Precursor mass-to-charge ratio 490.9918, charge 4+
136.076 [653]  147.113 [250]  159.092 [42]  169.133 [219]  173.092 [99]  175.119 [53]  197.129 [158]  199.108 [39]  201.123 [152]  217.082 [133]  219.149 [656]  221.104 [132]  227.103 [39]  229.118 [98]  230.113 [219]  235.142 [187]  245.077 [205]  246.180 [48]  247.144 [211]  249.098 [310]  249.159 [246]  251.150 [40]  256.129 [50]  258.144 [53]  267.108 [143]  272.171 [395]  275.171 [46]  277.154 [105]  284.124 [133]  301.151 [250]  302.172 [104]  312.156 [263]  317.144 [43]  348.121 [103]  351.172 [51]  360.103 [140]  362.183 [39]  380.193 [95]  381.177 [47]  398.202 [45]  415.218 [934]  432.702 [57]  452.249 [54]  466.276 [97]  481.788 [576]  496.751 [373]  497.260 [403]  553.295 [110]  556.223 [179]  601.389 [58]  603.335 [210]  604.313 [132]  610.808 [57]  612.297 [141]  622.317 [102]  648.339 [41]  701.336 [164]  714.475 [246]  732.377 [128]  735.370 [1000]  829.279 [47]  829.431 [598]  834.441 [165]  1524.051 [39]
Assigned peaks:
| m/z | ion |
|---|---|
| 136.076 | imm Y |
| 147.113 | y1 |
| 284.124 | b2-NH3 |
| 301.151 | b2 |
| 302.172 | y4²⁺ |
| 312.156 | int. PVD |
| 360.103 | int. DED |
| 380.193 | b3-H2O |
| 381.177 | b3-NH3 |
| 398.202 | b3 |
| 415.218 | y6²⁺ |
| 466.276 | y3 |
| 496.751 | y7²⁺ |
| 553.295 | y8²⁺ |
| 556.223 | int. PVDED |
| 603.335 | y4 |
| 610.808 | y9²⁺ |
| 612.297 | b5 |
| 732.377 | y5 |
| 829.431 | y6 |
Proposed sequence: [+43.0058]-KEPVDEDLYPEHYRK, very high, 99%
Molecular formula: C87H129N23O29 | Mass error: +2.8 ppm | Protein match: DNA (cytosine-5)-methyltransferase 1 (DNMT1, P26358) | Precursor neutral mass: 1959.938 Da | Order taken from the database: K1-E2, V4-D5, Y13-R14

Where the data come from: This one is from Homo sapiens. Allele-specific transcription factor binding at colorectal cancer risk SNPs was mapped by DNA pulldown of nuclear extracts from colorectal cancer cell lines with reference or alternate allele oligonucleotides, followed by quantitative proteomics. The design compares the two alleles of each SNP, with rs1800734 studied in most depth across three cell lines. Sample details: strain: LoVo. Protein digestion was performed with trypsin. The method of fragmentation was HCD.